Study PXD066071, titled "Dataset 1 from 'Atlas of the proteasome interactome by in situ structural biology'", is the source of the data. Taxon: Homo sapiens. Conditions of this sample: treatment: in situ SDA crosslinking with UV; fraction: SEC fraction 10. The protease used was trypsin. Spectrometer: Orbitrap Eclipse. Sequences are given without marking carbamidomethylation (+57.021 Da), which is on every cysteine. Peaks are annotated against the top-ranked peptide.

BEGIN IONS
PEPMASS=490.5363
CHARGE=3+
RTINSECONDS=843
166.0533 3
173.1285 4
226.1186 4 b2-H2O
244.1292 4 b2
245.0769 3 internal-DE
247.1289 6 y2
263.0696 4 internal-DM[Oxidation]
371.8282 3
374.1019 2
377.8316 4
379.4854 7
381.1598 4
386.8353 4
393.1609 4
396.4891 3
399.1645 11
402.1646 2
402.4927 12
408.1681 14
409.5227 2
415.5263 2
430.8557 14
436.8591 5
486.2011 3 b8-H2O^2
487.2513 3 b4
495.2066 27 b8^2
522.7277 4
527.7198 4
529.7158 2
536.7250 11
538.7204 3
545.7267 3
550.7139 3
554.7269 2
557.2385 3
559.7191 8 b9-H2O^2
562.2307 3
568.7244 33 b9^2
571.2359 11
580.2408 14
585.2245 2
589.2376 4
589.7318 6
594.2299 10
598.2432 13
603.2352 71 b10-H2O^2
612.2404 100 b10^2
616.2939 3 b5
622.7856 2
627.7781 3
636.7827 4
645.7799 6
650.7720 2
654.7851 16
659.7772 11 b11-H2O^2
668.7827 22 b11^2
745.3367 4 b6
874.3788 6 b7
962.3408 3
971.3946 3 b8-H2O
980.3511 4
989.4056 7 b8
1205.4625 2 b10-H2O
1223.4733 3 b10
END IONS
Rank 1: DKKDEEEDM[Oxidation]SLD [0.99]
Mods: oxidation on M9; Precursor mass error: -0.3 ppm; Backbone bonds with an ion: 9 of 11; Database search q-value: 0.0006; Order taken from the database: D1-K2, K3-D4